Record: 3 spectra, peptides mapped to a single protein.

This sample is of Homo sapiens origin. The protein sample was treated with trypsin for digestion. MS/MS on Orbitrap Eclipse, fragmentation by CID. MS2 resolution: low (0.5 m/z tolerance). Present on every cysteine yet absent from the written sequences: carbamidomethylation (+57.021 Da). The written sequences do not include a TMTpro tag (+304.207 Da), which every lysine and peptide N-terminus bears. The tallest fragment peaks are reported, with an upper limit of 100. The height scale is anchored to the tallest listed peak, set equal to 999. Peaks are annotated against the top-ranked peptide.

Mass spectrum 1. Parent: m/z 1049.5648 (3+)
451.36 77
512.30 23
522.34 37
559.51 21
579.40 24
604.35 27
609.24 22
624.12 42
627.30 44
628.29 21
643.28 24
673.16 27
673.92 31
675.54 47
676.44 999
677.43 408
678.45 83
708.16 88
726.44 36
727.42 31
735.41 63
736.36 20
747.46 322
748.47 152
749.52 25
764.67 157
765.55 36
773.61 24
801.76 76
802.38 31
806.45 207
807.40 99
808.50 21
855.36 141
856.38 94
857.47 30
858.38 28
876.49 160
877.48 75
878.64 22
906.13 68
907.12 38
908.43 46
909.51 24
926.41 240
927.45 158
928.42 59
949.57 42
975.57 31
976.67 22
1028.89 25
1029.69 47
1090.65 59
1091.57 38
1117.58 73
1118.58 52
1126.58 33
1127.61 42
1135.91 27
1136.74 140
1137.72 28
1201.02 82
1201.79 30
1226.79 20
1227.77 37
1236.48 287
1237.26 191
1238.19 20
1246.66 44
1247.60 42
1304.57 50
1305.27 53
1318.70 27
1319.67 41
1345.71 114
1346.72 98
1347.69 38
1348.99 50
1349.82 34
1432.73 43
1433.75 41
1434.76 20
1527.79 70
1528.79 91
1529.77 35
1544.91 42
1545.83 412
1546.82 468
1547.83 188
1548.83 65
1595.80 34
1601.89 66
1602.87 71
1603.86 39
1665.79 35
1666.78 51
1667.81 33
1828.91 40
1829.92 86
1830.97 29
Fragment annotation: 676.44 y4+, 1546.82 b12+ M+1, 1545.83 b12+, 677.43 y4+ M+1, 747.46 y5+, 1236.48 b21++, 806.45 b5+, 876.49 y6+, 764.67 b12-H2O++, 748.47 y5+ M+1, 1345.71 b10+, 807.40 b5+ M+1, 1346.72 b10+ M+1, 1201.02 b20++, 451.36 y1+, 877.48 y6+ M+1, 1117.58 b8+, 1602.87 y13+ M+1, 1527.79 b12-H2O+, 1601.89 y13+, 735.41 b4+, 1090.65 y8+, 1118.58 b8+ M+1, 1246.66 b9+, 1432.73 b11+, 1247.60 b9+ M+1, 1433.75 b11+ M+1, 1828.91 b15+, 1091.57 y8+ M+1, 522.34 y2+, 975.57 y7+, 604.35 b3+, 1318.70 y10+, 579.40 y3+, 976.67 y7+ M+1, 736.36 b4+ M+1
Ranked matches:
1. AEVMAPDVEVSLPSVEVDVEAPGAK [99%]

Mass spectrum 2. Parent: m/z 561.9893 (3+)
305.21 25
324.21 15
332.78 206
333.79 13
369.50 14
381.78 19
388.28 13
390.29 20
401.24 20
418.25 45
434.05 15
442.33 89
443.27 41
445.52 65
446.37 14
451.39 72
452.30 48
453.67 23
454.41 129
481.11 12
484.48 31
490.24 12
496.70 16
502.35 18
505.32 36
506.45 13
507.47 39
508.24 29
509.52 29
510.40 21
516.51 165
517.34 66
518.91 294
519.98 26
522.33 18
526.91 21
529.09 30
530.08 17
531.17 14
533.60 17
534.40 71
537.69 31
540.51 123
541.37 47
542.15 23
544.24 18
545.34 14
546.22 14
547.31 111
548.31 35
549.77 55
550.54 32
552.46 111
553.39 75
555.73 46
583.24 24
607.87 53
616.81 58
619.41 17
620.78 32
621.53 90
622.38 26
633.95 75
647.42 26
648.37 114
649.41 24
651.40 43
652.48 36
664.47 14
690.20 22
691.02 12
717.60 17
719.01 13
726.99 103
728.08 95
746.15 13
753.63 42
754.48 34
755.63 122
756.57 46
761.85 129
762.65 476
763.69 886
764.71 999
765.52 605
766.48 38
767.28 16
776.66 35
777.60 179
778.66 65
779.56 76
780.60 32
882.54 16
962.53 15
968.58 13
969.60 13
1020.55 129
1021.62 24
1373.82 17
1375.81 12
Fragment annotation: 518.91 y6++, 332.78 y3++, 777.60 b4+, 1020.55 b6+, 454.41 y5++, 755.63 b8++, 648.37 b3+, 726.99 b7++, 779.56 y4+, 633.95 y8++, 778.66 b4+ M+1, 418.25 b1+, 780.60 y4+ M+1, 647.42 y3-NH3+, 1021.62 b6+ M+1, 649.41 b3+ M+1
Ranked matches:
1. ITEEQDKGR [99%]

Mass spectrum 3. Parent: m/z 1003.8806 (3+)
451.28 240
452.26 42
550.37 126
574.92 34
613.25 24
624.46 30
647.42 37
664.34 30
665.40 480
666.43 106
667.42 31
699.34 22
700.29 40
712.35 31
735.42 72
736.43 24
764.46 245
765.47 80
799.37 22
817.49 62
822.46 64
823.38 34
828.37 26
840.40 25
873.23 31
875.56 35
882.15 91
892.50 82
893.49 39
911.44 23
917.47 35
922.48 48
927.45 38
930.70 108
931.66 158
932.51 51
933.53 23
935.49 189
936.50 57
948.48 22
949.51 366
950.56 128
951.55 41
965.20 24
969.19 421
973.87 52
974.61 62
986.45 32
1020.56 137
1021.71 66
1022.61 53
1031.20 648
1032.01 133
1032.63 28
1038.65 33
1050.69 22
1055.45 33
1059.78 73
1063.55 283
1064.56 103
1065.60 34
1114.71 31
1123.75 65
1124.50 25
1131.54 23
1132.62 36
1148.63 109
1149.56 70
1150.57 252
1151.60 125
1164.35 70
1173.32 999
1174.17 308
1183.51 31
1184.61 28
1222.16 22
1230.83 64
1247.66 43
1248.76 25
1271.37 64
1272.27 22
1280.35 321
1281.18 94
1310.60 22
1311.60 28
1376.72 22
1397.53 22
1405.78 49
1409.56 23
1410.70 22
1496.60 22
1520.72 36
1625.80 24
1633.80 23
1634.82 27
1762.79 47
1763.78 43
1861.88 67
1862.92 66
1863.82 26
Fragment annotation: 1173.32 b20++, 1031.20 b17++, 665.40 y3+, 949.51 y6+, 1280.35 b22++, 1063.55 b7+, 1150.57 b8+, 764.46 y4+, 451.28 y1+, 935.49 b6+, 931.66 b15++, 1020.56 y7+, 950.56 y6+ M+1, 550.37 y2+, 1151.60 b8+ M+1, 1148.63 y8+, 930.70 y15++, 666.43 y3+ M+1, 1064.56 b7+ M+1, 882.15 y14++ or b14++, 892.50 y5+, 765.47 y4+ M+1, 735.42 b4+, 1149.56 y8+ M+1, 1861.88 b15+, 1862.92 b15+ M+1, 1021.71 y7+ M+1, 822.46 b5+, 817.49 b13++, 936.50 b6+ M+1, 1405.78 b11+, 452.26 y1+ M+1, 893.49 y5+ M+1, 647.42 y3-H2O+, 1132.62 b8-H2O+, 1520.72 b12+, 917.47 b6-H2O+, 823.38 b5+ M+1, 1634.82 b13+ M+1, 1633.80 b13+, 1376.72 y10+
Ranked matches:
1. TTDLSIQSPSADLEVQAGQVDVK [99%]

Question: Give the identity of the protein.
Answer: Protein AHNAK2 (AHNAK2, Q8IVF2).